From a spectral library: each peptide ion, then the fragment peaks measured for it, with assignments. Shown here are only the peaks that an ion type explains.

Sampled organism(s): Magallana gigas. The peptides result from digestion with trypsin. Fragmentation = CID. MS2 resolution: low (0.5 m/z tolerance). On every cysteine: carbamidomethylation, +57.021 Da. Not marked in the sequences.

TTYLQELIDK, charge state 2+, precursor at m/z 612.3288
203.10 7 b2
244.26 7 y2-H2O
262.23 12 y2
348.27 12 b3-H2O
357.17 46 y3-H2O
366.20 7 b3
375.31 13 y3
479.32 10 b4
488.27 11 y4
511.45 42 y8^2+
599.44 10 y5-H2O
603.51 100 prec-H2O^2+
745.38 34 y6
746.46 7 y6 M+1
831.46 6 b7-H2O
849.45 8 b7
858.53 29 y7
859.52 8 y7 M+1
962.52 9 b8
1021.56 66 y8
1022.51 28 y8 M+1
P(correct): 99%

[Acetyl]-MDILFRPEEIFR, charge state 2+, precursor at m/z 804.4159
374.28 3 a3
402.28 6 b3
435.37 8 y3
515.23 5 b4
564.35 13 y4
565.33 4 y4 M+1
660.65 100 y10^2+
790.33 36 y6
791.45 12 y6 M+1
795.30 13 prec-H2O^2+
818.57 7 b6
819.59 3 b6 M+1
929.56 6 y7-NH3
930.58 4 y7-NH3 M+1
1044.53 10 b8
1045.57 7 b8 M+1
1076.59 20 y8-NH3
1077.59 6 y8-NH3 M+1
1173.59 11 b9
1174.56 7 b9 M+1
1189.65 4 y9-NH3
1190.71 3 y9-NH3 M+1
1286.67 5 b10
1287.69 3 b10 M+1
1433.71 7 b11
P(correct): 99%

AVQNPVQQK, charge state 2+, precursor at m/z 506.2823
171.13 5 b2
258.25 3 y2-NH3
275.27 7 y2
299.26 12 b3
403.36 11 y3
404.42 4 y3 M+1
421.39 100 y7^2+
470.92 10 y8^2+
497.06 55 prec-H2O^2+
592.41 5 b6-NH3
599.37 34 y5
600.38 9 y5 M+1
609.35 8 b6
713.42 47 y6
714.42 11 y6 M+1
720.37 4 b7-NH3
737.33 9 b7
738.41 3 b7 M+1
824.44 3 y7-NH3
841.46 19 y7
842.45 7 y7 M+1
865.43 6 b8
P(correct): 99%

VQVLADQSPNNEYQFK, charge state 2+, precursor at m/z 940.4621
294.28 3 y2
327.26 8 b3
404.33 4 y3-H2O
412.31 5 a4
440.36 7 b4
511.35 6 b5
585.32 17 y4
586.28 3 y4 M+1
626.32 10 b6
627.34 3 b6 M+1
714.47 7 y5
736.54 4 b7-H2O
737.44 6 b7-NH3
754.46 17 b7
755.44 4 b7 M+1
777.56 9 y13^2+
823.48 12 b8-H2O
827.10 25 y14^2+
828.49 6 y6
841.50 32 b8
842.45 8 b8 M+1
1022.43 4 y8-NH3
1039.49 100 y8
1040.46 39 y8 M+1
1109.53 4 y9-NH3
1126.49 60 y9
1127.52 28 y9 M+1
1166.58 6 b11
1237.56 11 y10-NH3
1238.68 6 y10-NH3 M+1
1254.57 18 y10
1255.58 9 y10 M+1
1295.61 11 b12
1296.71 7 b12 M+1
1351.67 3 y11-H2O
1352.62 5 y11-NH3
1369.61 31 y11
1370.64 18 y11 M+1
1423.61 4 y12-NH3
1440.63 24 y12
1458.75 8 b13
1459.65 4 b13 M+1
1553.75 15 y13
1554.73 9 y13 M+1
1586.78 8 b14
1587.73 5 b14 M+1
1652.78 4 y14
1653.90 4 y14 M+1
1733.86 7 b15
1734.85 5 b15 M+1
P(correct): 99%